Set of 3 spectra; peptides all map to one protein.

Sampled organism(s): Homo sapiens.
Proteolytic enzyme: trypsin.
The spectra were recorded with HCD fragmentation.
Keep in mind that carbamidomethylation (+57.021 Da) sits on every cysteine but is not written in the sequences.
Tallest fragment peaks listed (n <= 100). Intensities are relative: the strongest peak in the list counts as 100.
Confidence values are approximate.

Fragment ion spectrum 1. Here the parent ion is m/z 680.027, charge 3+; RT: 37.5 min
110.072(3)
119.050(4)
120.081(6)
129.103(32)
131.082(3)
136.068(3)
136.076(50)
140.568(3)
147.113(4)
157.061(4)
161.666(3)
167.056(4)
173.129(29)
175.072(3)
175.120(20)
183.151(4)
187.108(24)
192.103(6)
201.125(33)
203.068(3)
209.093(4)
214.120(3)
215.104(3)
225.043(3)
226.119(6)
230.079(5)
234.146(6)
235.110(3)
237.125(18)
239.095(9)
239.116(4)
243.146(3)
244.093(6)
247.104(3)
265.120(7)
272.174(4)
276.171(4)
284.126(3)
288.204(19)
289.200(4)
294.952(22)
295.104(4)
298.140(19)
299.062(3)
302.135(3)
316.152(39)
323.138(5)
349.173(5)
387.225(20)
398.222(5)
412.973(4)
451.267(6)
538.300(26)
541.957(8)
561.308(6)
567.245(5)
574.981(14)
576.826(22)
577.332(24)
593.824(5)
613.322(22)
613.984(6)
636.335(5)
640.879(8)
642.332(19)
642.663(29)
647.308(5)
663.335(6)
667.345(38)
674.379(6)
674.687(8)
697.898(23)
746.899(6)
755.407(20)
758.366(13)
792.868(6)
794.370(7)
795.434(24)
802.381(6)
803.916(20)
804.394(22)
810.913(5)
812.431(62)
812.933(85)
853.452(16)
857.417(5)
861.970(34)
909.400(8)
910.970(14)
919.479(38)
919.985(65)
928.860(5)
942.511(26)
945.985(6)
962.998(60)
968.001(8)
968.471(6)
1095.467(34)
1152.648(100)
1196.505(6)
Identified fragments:
  175.120 y1
  451.267 y3
  538.300 y4
  667.345 y5
  795.434 y6
  398.222 y6²⁺
  942.511 y7
  1152.648 y9
  576.826 y9²⁺
  640.879 y10²⁺
  697.898 y11²⁺
  755.407 y12²⁺
  812.431 y13²⁺
  861.970 y14²⁺
  574.981 y14³⁺
  919.479 y15²⁺
  962.998 y16²⁺
  642.332 y16³⁺
  201.125 b2
  316.152 b3
  746.899 y12-NH3²⁺
  803.916 y13-NH3²⁺
  853.452 y14-NH3²⁺
  910.970 y15-NH3²⁺
  298.140 b3-H2O
  613.322 b11-H2O²⁺
  173.129 a2
  175.072 internal SD-CO
  187.108 internal DV-CO
  203.068 internal SD
  214.120 internal VN
  215.104 internal DV
  230.079 internal ND
  243.146 internal NK
  276.171 internal FK
  284.126 internal SDV-H2O
  302.135 internal SDV
  120.081 imm(F)
  136.076 imm(Y)
  577.332 y9²⁺ 13C
  642.663 y16³⁺ 13C
  812.933 y13²⁺ 13C
  919.985 y15²⁺ 13C
Peptide: LSDVNDNKPIFKESLYR
Posterior probability: 0.99

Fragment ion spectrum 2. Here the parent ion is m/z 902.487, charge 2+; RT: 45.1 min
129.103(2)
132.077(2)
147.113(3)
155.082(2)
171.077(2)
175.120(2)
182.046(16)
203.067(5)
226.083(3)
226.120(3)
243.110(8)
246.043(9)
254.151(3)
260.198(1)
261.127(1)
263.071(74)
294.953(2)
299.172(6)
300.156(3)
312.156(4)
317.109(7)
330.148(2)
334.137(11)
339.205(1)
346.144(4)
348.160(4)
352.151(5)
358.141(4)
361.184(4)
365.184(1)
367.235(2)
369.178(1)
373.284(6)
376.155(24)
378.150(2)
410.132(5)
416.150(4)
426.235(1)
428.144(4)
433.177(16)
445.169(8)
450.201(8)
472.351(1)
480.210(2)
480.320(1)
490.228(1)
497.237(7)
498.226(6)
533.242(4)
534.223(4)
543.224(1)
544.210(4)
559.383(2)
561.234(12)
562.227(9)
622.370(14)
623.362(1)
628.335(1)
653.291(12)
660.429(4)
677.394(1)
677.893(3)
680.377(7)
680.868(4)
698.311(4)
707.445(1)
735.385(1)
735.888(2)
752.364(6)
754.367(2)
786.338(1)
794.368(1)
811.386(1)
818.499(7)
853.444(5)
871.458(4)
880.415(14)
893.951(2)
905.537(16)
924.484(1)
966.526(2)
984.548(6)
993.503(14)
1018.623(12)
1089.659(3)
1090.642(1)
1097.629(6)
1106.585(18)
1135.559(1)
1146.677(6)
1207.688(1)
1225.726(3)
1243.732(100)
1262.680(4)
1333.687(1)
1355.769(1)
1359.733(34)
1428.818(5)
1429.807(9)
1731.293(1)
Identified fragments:
  147.113 y1
  260.198 y2
  373.284 y3
  472.351 y4
  559.383 y5
  660.429 y6
  818.499 y8
  905.537 y9
  1018.623 y10
  1089.659 y11
  1146.677 y12
  1243.732 y13
  622.370 y13²⁺
  1428.818 y15
  263.071 b2
  376.155 b3
  433.177 b4
  561.234 b5
  129.103 y1-H2O
  1225.726 y13-H2O
  677.394 y14-H2O²⁺
  677.893 y14-NH3²⁺
  312.156 b3-CH4SO
  358.141 b3-H2O
  369.178 b4-CH4SO
  497.237 b5-CH4SO
  543.224 b5-H2O
  544.210 b5-NH3
  348.160 a3
  533.242 a5
  155.082 internal PG
  226.120 internal QP
  261.127 internal M[Oxidation]I
  299.172 internal IGQ
  339.205 internal PGAL
  426.235 internal PGALS
Peptide: DM[Oxidation]IGQPGALSGTTSVLIK
Posterior probability: 0.99

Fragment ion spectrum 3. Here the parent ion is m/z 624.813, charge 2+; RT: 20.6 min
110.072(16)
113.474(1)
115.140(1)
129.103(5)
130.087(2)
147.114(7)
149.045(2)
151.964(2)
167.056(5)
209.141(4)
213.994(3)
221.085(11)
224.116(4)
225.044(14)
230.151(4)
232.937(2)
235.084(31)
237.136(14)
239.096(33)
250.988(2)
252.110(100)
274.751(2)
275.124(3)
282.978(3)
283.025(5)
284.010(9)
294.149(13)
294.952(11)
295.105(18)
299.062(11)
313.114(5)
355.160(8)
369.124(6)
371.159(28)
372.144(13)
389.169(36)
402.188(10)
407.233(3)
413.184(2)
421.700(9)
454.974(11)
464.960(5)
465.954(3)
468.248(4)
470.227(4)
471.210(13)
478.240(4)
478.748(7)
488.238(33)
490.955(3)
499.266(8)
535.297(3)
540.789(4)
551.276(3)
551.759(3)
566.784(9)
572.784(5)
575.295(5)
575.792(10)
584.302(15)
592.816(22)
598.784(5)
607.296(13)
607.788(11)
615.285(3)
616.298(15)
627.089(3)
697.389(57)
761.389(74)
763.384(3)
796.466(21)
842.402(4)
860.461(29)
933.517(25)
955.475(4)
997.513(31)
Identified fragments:
  147.114 y1
  294.149 y2
  407.233 y3
  535.297 y4
  761.389 y6
  860.461 y7
  997.513 y8
  499.266 y8²⁺
  252.110 b2
  389.169 b3
  488.238 b4
  842.402 b7
  421.700 b7²⁺
  955.475 b8
  478.240 b8²⁺
  551.759 b9²⁺
  129.103 y1-H2O
  130.087 y1-NH3
  230.151 y2-CH4SO
  697.389 y6-CH4SO
  933.517 y8-CH4SO
  235.084 b2-NH3
  371.159 b3-H2O
  372.144 b3-NH3
  470.227 b4-H2O
  471.210 b4-NH3
  413.184 b7-NH3²⁺
  224.116 a2
  592.816 p-CH4SO²⁺
  616.298 p-NH3²⁺
  209.141 internal HV-CO
  237.136 internal HV
  275.124 internal HH
  355.160 internal PEQ
  468.248 internal PEQL
  615.285 internal PEQLM[Oxidation]
  110.072 imm(H)
Peptide: NHHVPEQLM[Oxidation]K
Posterior probability: 0.99

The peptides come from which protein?
Cadherin-19 (CDH19, Q9H159).

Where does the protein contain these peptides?
DMIGQPGALSGTTSVLIK (228-245), LSDVNDNKPIFKESLYR (246-262), NHHVPEQLMK (338-347).

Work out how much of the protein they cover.
The peptides include 45 of the 772 residues of the protein (6%).